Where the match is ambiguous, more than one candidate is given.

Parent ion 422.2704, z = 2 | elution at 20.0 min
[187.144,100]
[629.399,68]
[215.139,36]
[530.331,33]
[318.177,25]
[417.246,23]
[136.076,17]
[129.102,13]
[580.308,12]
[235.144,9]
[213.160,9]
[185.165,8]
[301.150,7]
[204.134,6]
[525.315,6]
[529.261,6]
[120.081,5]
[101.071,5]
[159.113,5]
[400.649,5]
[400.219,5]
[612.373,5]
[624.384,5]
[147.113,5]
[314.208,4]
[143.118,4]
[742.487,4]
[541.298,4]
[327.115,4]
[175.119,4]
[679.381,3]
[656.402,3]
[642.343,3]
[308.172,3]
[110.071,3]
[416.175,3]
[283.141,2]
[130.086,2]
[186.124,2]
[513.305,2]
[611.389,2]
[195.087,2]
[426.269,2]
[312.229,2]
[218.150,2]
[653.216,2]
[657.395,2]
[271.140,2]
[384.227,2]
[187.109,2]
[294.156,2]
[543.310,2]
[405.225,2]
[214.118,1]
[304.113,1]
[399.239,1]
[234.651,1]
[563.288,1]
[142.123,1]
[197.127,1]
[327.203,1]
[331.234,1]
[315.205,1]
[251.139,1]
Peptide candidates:
1) TLVLVNGK (99%)
Mods: none
Formula: C38H70N10O11
Monoisotopic mass: 842.5226 Da
Bonds covered: 7 of 7
Observed mass: 842.526 Da
Order not shown by the fragments: none
Ion assignments: y1-H2O at 129.102; y1-NH3 at 130.086; y1 at 147.113; internal-LV-CO at 185.165; y2-H2O at 186.124; y2-NH3 at 187.109; a2 at 187.144; b2-H2O at 197.127; y2 at 204.134; internal-LV at 213.160; internal-VN at 214.118; b2 at 215.139; internal-VNG at 271.140; y3-NH3 at 301.150; internal-VLV at 312.229; b3 at 314.208; y6++ at 315.205; y3 at 318.177; internal-LVN at 327.203; internal-LVNG at 384.227; y4-NH3 at 400.219; y4 at 417.246; internal-VLVN at 426.269; y5-NH3 at 513.305; y5 at 530.331; y6-NH3 at 612.373; y6 at 629.399; y7 at 742.487

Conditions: Species listed for the study: Cellulophaga lytica and Pseudosulfitobacter pseudonitzschiae. Conditions of this sample: material: cells from agar colonies; medium: RMAR agar (1.2% agar). The digesting enzyme was trypsin. Fragmentation: HCD; instrument: Orbitrap Exploris 480.